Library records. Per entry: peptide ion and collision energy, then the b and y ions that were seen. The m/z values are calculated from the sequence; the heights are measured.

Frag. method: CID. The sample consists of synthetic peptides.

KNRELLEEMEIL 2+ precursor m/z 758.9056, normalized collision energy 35
Mz 693.358 Int 100 b11(2+)
Mz 636.816 Int 66 b10(2+)
Mz 694.858 Int 20 y11(2+)
Mz 883.500 Int 13 b7
Mz 1012.542 Int 12 b8
Mz 572.295 Int 9 b9(2+)
Mz 641.373 Int 7 b5
Mz 1272.625 Int 6 b10
Mz 1143.583 Int 5 b9
Mz 243.145 Int 4 b2
Mz 374.229 Int 4 y3
Mz 505.269 Int 4 y4
Mz 528.289 Int 4 b4
Mz 637.837 Int 4 y10(2+)
Mz 989.522 Int 4 y8
Mz 399.246 Int 3 b3
Mz 634.312 Int 3 y5
Mz 1388.709 Int 3 y11
Mz 245.186 Int 2 y2
Mz 442.253 Int 2 b7(2+)
Mz 506.775 Int 2 b8(2+)
Mz 754.457 Int 2 b6

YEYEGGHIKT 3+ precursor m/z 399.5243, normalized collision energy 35
Mz 452.730 Int 100 y8(2+)
Mz 293.113 Int 30 b2
Mz 517.251 Int 12 y9(2+)
Mz 612.346 Int 6 y6
Mz 306.677 Int 5 y6(2+)
Mz 371.198 Int 3 y7(2+)
Mz 248.160 Int 2 y2
Mz 361.245 Int 2 y3
Mz 539.254 Int 1 b9(2+)

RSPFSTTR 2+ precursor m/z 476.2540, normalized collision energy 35
Mz 708.367 Int 100 y6
Mz 795.400 Int 85 y7
Mz 175.119 Int 63 y1
Mz 777.389 Int 60 b7
Mz 676.341 Int 29 b6
Mz 464.246 Int 26 y4
Mz 575.294 Int 25 b5
Mz 488.262 Int 24 b4
Mz 354.687 Int 20 y6(2+)
Mz 244.140 Int 18 b2
Mz 611.315 Int 10 y5
Mz 276.167 Int 9 y2
Mz 377.214 Int 8 y3
Mz 398.203 Int 8 y7(2+)
Mz 389.198 Int 6 b7(2+)
Mz 288.150 Int 3 b5(2+)
Mz 306.161 Int 3 y5(2+)
Mz 338.674 Int 2 b6(2+)
Mz 341.193 Int 2 b3

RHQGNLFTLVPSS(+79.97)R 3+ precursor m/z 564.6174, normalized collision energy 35
Mz 526.202 Int 100 y4
Mz 583.825 Int 84 b10(2+)
Mz 534.291 Int 38 b9(2+)
Mz 625.271 Int 13 y5
Mz 477.749 Int 12 b8(2+)
Mz 427.225 Int 9 b7(2+)
Mz 550.281 Int 7 y9(2+)
Mz 429.149 Int 5 y3
Mz 738.355 Int 5 y6
Mz 839.402 Int 5 y7
Mz 294.167 Int 4 b2
Mz 353.691 Int 4 b6(2+)
Mz 759.367 Int 4 b13(2+)
Mz 263.605 Int 3 y4(2+)
Mz 706.374 Int 3 b6
Mz 175.119 Int 2 y1
Mz 342.117 Int 2 y2
Mz 420.205 Int 2 y7(2+)
Mz 479.247 Int 2 b4
Mz 632.352 Int 2 b11(2+)
Mz 768.372 Int 2 y13(2+)
Mz 853.443 Int 2 b7
Mz 313.139 Int 1 y5(2+)
Mz 422.226 Int 1 b3
Mz 493.739 Int 1 y8(2+)
Mz 699.842 Int 1 y12(2+)
Mz 954.490 Int 1 b8
Mz 1067.574 Int 1 b9

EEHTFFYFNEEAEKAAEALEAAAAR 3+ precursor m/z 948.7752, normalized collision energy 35
Mz 1101.468 Int 100 b8
Mz 1174.563 Int 77 y21(2+)
Mz 1225.087 Int 61 y22(2+)
Mz 972.511 Int 50 y10
Mz 1043.548 Int 47 y11
Mz 901.474 Int 34 y9
Mz 936.907 Int 34 b15(2+)
Mz 772.431 Int 31 y8
Mz 1027.495 Int 28 y19(2+)
Mz 701.394 Int 23 y7
Mz 588.310 Int 18 y6
Mz 459.267 Int 12 y5
Mz 1036.947 Int 11 b17(2+)
Mz 1171.643 Int 11 y12
Mz 1300.686 Int 10 y13
Mz 750.886 Int 9 y15(2+)
Mz 1072.466 Int 9 b18(2+)
Mz 1129.008 Int 9 b19(2+)
Mz 608.259 Int 8 b9(2+)
Mz 686.365 Int 8 y14(2+)
Mz 791.336 Int 8 b6
Mz 1193.529 Int 8 b20(2+)
Mz 1264.566 Int 8 b22(2+)
Mz 644.267 Int 7 b5
Mz 872.429 Int 6 y17(2+)
Mz 1673.675 Int 6 b13
Mz 396.151 Int 5 b3
Mz 586.325 Int 5 y12(2+)
Mz 954.399 Int 5 b7
Mz 388.230 Int 4 y4
Mz 497.199 Int 4 b4
Mz 1215.510 Int 4 b9
Mz 1293.617 Int 4 y23(2+)
Mz 1371.723 Int 4 y14
Mz 317.193 Int 3 y3
Mz 1229.048 Int 3 b21(2+)
Mz 1335.603 Int 3 b24(2+)
Mz 1344.553 Int 3 b10
Mz 1473.596 Int 3 b11
Mz 1544.633 Int 3 b12
Mz 451.241 Int 2 y9(2+)
Mz 650.846 Int 2 y13(2+)
Mz 815.408 Int 2 y16(2+)
Mz 1300.085 Int 2 b23(2+)
Mz 1500.765 Int 2 y15

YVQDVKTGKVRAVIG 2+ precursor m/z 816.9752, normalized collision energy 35
Mz 779.459 Int 100 b14(2+)
Mz 722.917 Int 92 b13(2+)
Mz 799.515 Int 68 y8
Mz 1028.657 Int 54 y10
Mz 900.562 Int 53 y9
Mz 742.493 Int 33 y7
Mz 1127.726 Int 25 y11
Mz 506.225 Int 22 b4
Mz 614.398 Int 20 y6
Mz 685.909 Int 18 y13(2+)
Mz 605.293 Int 16 b5
Mz 515.330 Int 14 y5
Mz 637.864 Int 12 b11(2+)
Mz 1242.753 Int 11 y12
Mz 564.367 Int 9 y11(2+)
Mz 673.383 Int 9 b12(2+)
Mz 834.436 Int 8 b7
Mz 1019.552 Int 8 b9
Mz 735.444 Int 7 y14(2+)
Mz 1118.620 Int 6 b10
Mz 559.814 Int 5 b10(2+)
Mz 1345.759 Int 5 b12
Mz 1370.811 Int 5 y13
Mz 391.198 Int 4 b3
Mz 621.880 Int 4 y12(2+)
Mz 288.192 Int 3 y3
Mz 514.832 Int 3 y10(2+)
Mz 733.388 Int 3 b6
Mz 891.457 Int 3 b8
Mz 263.139 Int 2 b2
Mz 446.232 Int 2 b8(2+)
Mz 510.280 Int 2 b9(2+)

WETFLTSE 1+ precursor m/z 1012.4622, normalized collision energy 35
Mz 677.329 Int 100 b5
Mz 778.377 Int 85 b6
Mz 865.409 Int 80 b7
Mz 697.340 Int 54 y6
Mz 596.293 Int 25 y5
Mz 417.177 Int 15 b3
Mz 564.245 Int 12 b4
Mz 449.224 Int 10 y4
Mz 316.129 Int 5 b2
Mz 336.140 Int 3 y3

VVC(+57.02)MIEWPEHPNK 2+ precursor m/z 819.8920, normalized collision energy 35
Mz 721.363 Int 100 y6
Mz 907.442 Int 58 y7
Mz 1036.485 Int 53 y8
Mz 1281.575 Int 36 b10
Mz 918.421 Int 28 b7
Mz 1149.569 Int 25 y9
Mz 732.342 Int 19 b6
Mz 1280.609 Int 16 y10
Mz 358.208 Int 15 y3
Mz 359.175 Int 13 b3
Mz 603.299 Int 10 b5
Mz 495.267 Int 8 y4
Mz 1440.640 Int 8 y11
Mz 490.215 Int 7 b4
Mz 770.358 Int 7 y12(2+)
Mz 575.288 Int 5 y9(2+)
Mz 624.310 Int 3 y5
Mz 1144.517 Int 3 b9
Mz 1492.671 Int 3 b12
Mz 641.291 Int 2 b10(2+)
Mz 261.156 Int 1 y2
Mz 1015.474 Int 1 b8

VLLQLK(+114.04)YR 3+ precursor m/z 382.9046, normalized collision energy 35
Mz 467.777 Int 100 y6(2+)
Mz 213.160 Int 19 b2
Mz 524.319 Int 16 y7(2+)
Mz 338.182 Int 15 y2
Mz 347.206 Int 9 y4(2+)
Mz 693.404 Int 8 y4
Mz 411.235 Int 7 y5(2+)
Mz 290.664 Int 5 y3(2+)
Mz 580.320 Int 5 y3
Mz 326.244 Int 3 b3
Mz 454.302 Int 3 b4
Mz 175.119 Int 2 y1
Mz 405.266 Int 2 b6(2+)
Mz 567.386 Int 2 b5
Mz 486.797 Int 1 b7(2+)

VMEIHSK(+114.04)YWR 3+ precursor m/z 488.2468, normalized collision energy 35
Mz 616.812 Int 100 y8(2+)
Mz 682.332 Int 28 y9(2+)
Mz 552.291 Int 9 y7(2+)
Mz 231.116 Int 6 b2
Mz 470.239 Int 5 b7(2+)
Mz 495.749 Int 3 y6(2+)
Mz 360.159 Int 2 b3
Mz 427.219 Int 2 y5(2+)
Mz 473.243 Int 2 b4
Mz 524.262 Int 2 y3
Mz 175.119 Int 1 y1
Mz 361.198 Int 1 y2
Mz 610.302 Int 1 b5
Mz 853.432 Int 1 y5

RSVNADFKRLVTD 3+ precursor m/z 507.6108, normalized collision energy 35
Mz 643.316 Int 100 b6
Mz 439.758 Int 96 y7(2+)
Mz 643.870 Int 59 b11(2+)
Mz 457.252 Int 18 b4
Mz 603.346 Int 11 y5
Mz 235.092 Int 9 y2
Mz 731.441 Int 9 y6
Mz 594.336 Int 7 b10(2+)
Mz 528.289 Int 5 b5
Mz 497.272 Int 4 y8(2+)
Mz 537.794 Int 4 b9(2+)
Mz 694.394 Int 4 b12(2+)
Mz 343.209 Int 3 b3
Mz 366.224 Int 3 y6(2+)
Mz 639.346 Int 3 y11(2+)
Mz 682.862 Int 3 y12(2+)
Mz 790.384 Int 3 b7
Mz 395.696 Int 2 b7(2+)
Mz 447.245 Int 2 y4
Mz 532.790 Int 2 y9(2+)
Mz 589.812 Int 2 y10(2+)
Mz 878.509 Int 2 y7
Mz 322.162 Int 1 b6(2+)
Mz 459.743 Int 1 b8(2+)

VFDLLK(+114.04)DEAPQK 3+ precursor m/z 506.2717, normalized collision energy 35
Mz 635.836 Int 100 y10(2+)
Mz 465.238 Int 33 y7(2+)
Mz 709.370 Int 29 y11(2+)
Mz 687.331 Int 24 y6
Mz 372.224 Int 17 y3
Mz 443.261 Int 15 y4
Mz 521.780 Int 15 y8(2+)
Mz 247.144 Int 14 b2
Mz 588.339 Int 14 b5
Mz 572.304 Int 8 y5
Mz 578.322 Int 8 y9(2+)
Mz 362.171 Int 7 b3
Mz 473.256 Int 7 b7(2+)
Mz 475.255 Int 6 b4
Mz 573.295 Int 6 b9(2+)
Mz 685.851 Int 5 b11(2+)
Mz 415.742 Int 4 b6(2+)
Mz 537.777 Int 4 b8(2+)
Mz 830.477 Int 2 b6
Mz 929.469 Int 2 y7
Mz 344.169 Int 1 y6(2+)